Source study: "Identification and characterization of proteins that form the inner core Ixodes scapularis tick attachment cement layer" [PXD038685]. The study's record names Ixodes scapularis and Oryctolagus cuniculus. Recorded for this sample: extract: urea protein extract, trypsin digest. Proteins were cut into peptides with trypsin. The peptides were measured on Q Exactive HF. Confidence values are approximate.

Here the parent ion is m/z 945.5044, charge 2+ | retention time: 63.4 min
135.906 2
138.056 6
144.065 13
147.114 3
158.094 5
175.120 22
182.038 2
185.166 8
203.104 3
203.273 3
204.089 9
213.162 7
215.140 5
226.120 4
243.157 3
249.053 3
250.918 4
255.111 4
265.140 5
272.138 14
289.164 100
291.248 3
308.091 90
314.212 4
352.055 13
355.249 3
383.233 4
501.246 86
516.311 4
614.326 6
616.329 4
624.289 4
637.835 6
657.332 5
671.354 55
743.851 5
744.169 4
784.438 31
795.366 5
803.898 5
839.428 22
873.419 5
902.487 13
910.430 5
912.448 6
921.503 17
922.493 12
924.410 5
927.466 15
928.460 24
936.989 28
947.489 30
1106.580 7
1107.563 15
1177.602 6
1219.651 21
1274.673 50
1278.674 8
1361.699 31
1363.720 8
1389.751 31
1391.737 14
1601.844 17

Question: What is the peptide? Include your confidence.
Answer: VLTSQSPQQHLGLPDNR [0.99]

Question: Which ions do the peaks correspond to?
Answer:
158.094: y1-NH3
175.120: y1
185.166: a2
213.162: b2
215.140: int LT
226.120: int PQ
272.138: y2-NH3
289.164: y2
314.212: b3
383.233: b4-H2O
501.246: y4
614.326: y5
616.329: b6
637.835: y11++
671.354: y6
784.438: y7
839.428: y15++
921.503: y8
936.989: parent-NH3++
1106.580: b10
1177.602: y10
1219.651: b11
1274.673: y11
1361.699: y12
1389.751: b13
1601.844: b15

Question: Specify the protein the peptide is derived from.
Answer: Putative low-density lipoprotein receptor domain class a (A0A4D5RQU9, Ixodes scapularis), residues 252 to 268 (other genes whose proteins hold it: 1).

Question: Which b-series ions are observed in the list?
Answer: b2, b3, b6, b10, b11, b13 and b15.

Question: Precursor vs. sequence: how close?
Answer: With a calculated m/z of 945.4950, the error comes to +9.9 ppm.